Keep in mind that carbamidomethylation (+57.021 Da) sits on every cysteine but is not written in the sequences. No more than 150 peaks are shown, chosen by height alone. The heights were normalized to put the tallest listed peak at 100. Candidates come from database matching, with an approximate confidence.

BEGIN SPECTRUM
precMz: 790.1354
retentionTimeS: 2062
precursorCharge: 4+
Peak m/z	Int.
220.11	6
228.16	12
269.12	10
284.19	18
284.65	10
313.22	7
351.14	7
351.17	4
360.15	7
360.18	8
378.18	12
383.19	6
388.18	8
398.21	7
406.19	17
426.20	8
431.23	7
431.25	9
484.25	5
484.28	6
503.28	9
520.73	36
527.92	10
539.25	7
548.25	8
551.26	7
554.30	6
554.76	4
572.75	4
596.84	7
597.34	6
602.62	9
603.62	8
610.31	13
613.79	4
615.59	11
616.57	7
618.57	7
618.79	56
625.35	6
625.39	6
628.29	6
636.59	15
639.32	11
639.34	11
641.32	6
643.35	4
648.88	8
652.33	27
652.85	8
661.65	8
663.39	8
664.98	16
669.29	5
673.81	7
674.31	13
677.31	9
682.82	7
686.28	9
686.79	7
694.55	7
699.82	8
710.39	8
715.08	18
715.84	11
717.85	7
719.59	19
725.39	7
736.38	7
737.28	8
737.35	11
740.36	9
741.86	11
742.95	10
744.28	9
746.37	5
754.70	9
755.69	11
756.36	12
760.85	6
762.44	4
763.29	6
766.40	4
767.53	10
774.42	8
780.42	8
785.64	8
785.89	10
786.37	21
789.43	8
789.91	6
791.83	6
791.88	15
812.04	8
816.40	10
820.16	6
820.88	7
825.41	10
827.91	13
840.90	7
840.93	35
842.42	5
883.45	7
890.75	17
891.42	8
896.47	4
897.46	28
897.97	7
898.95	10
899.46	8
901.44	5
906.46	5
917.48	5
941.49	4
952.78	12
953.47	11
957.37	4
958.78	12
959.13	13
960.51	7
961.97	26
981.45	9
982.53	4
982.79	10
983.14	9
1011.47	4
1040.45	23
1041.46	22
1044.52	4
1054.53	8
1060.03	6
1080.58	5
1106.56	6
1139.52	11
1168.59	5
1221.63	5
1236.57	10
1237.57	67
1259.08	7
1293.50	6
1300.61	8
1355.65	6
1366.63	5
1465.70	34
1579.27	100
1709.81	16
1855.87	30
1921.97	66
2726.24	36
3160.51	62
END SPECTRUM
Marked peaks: b3 (284.19), y5(2+) (284.65), y8(2+) (406.19), internal PVGGD (426.20), y4 (431.23), y11(2+) (520.73), b15(3+) (527.92), y5-NH3 (551.26), y13(2+) (618.79), b6 (625.35), y6 (639.32), b18(3+) (641.32), b13(2+) (652.33), y14-H2O(2+) (673.81), y14-NH3(2+) (674.31), y14(2+) (682.82), y22(3+) (754.70), parent-H2O(4+) (785.64), parent-NH3(4+) (785.89), y24(3+) (812.04), b16(2+) (840.90), y26(3+) (890.75), b9 (896.47), b17(2+) (897.46), b17(2+) 13C (897.97), b10 (953.47), y28(3+) (958.78), y11 (1040.45), y11 13C (1041.46), y12 (1139.52), y13 (1236.57), b27-NH3(2+) (1355.65), parent(2+) (1579.27), b18 (1921.97)
Assignment: IVAFGHVGDGNVHYDVLQPVGGDGDAHGAQR
Estimated probability: 0.99
Error: -0.0 ppm
From protein: FAD/FMN-containing dehydrogenase (CCNA_03500, A0A0H3CD86)
Position in protein: 376-406
Taxon: Caulobacter vibrioides
Neutral mass: 3156.512 Da
Order not shown by the fragments: I1-A3, F4-G5, G8-D9, N11-H13, Y14-D15, G21-D23, G24-D25, G28-R31

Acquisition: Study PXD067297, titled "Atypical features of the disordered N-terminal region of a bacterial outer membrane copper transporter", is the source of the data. This one is from Caulobacter vibrioides NA1000. Experimental condition: strain: NA1000; medium: PYE. Enzymatic digestion was performed using trypsin. What were the spectra measured on? timsTOF Pro.